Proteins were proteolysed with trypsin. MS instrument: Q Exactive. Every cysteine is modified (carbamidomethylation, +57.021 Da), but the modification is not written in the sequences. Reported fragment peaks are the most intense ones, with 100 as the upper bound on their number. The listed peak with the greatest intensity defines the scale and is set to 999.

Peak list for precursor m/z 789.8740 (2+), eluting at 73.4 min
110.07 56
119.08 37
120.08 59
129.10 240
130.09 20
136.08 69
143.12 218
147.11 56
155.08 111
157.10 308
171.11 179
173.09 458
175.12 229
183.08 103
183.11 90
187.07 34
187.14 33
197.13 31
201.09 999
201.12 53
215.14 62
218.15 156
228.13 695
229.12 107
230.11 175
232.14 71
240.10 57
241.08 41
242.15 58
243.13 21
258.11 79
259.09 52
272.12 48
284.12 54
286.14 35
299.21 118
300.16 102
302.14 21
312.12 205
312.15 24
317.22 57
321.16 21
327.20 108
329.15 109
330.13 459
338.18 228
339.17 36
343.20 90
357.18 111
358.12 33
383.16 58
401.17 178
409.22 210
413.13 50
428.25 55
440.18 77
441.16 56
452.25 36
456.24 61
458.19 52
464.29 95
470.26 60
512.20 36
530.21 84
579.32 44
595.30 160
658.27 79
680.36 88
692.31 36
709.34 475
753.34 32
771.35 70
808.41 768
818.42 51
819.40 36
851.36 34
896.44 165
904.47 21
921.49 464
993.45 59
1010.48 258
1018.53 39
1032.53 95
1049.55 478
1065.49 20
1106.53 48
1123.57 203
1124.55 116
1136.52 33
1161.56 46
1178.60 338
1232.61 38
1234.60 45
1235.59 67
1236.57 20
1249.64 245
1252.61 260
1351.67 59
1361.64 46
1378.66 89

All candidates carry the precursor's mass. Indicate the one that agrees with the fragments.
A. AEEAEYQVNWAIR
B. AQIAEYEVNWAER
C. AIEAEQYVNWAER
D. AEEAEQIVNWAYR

Final answer: D, AEEAEQIVNWAYR. Tally of matched b and y ions: 9 for A, 1 for B, 1 for C and 17 for D.

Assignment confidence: 0.90
Annotated peaks:
  201.09 b2
  808.41 y6
  1049.55 y8
  709.34 y5
  921.49 y7
  330.13 b3
  173.09 a2
  1178.60 y9
  1249.64 y10
  175.12 y1
  338.18 y2
  409.22 y3
  312.12 b3-H2O
  401.17 b4
  230.11 int. EQ-CO
  595.30 y4
  329.15 int. AEQ
  327.20 int. IVN
  183.08 b2-H2O
  1032.53 y8-NH3
  1378.66 y11
  530.21 b5
  658.27 b6
  258.11 int. EQ
  771.35 b7
  136.08 Y immonium
  470.26 int. EQIV
  242.15 int. QI
  383.16 b4-H2O
  240.10 int. EQ-H2O
  259.09 int. EE
  458.19 int. EAEQ
  1361.64 y11-NH3
  1161.56 y9-NH3
  241.08 int. EE-H2O
  1232.61 y10-NH3
  512.20 b5-H2O
  692.31 y5-NH3
  753.34 b7-H2O
  302.14 a3
  904.47 y7-NH3
  321.16 y2-NH3